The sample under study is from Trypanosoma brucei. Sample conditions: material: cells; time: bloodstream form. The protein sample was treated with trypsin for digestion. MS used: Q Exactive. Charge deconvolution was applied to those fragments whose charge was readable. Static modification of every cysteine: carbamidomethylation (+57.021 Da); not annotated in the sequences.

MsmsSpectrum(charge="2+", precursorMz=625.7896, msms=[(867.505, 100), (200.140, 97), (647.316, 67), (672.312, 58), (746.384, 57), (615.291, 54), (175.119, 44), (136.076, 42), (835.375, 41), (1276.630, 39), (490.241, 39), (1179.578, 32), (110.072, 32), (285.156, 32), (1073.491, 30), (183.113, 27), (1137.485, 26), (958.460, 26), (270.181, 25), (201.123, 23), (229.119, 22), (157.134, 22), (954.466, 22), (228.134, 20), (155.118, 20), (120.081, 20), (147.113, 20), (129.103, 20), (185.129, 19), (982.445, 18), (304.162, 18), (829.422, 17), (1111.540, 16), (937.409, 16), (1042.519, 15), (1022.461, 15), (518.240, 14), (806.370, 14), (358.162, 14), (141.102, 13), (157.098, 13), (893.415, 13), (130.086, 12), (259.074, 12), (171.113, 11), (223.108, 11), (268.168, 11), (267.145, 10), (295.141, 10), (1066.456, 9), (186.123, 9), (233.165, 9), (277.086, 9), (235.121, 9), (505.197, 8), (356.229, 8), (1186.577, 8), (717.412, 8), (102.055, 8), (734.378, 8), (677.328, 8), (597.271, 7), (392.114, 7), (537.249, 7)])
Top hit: LAEMEEMIER 90%
Modifications: none; Calculated mass: 1249.5683 Da; Intensity explained: 12%; Cleavages seen: 7 of 9; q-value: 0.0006; From protein: Kinesin, putative (Tb05.3C6.520, Q582C4); Protein positions: 352-361; Measured neutral mass: 1249.565 Da; Order not shown by the fragments: E6-I8
Peak assignments:
* 102.055 = imm. E
* 157.134 = a2
* 175.119 = y1
* 185.129 = b2
* 304.162 = y2
* 677.328 = y5
* 806.370 = y6
* 937.409 = y7
* 1066.456 = y8
* 1137.485 = y9